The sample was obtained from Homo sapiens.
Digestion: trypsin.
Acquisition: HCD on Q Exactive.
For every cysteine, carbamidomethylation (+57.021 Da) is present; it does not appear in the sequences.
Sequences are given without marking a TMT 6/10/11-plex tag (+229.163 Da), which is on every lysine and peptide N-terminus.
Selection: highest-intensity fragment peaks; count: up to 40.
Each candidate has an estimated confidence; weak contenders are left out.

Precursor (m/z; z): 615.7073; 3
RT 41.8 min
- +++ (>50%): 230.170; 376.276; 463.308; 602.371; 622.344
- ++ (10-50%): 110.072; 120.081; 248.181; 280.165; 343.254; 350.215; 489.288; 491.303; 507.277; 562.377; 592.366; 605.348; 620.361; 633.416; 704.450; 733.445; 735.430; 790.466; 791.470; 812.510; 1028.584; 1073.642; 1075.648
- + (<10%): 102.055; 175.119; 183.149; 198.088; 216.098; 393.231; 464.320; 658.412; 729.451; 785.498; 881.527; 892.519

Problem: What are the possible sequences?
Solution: TSALPISEIAAVSK
Reliability: 99%

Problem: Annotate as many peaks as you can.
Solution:
102.06,imm E
230.17,whole tag
376.28,y1
463.31,y2
489.29,b3
562.38,y3
602.37,b4
633.42,y4
704.45,y5
812.51,b6
881.53,b7-H2O
1028.58,b8

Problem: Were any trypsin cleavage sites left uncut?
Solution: No missed sites.

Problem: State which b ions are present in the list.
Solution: b3, b4, b6 and b8.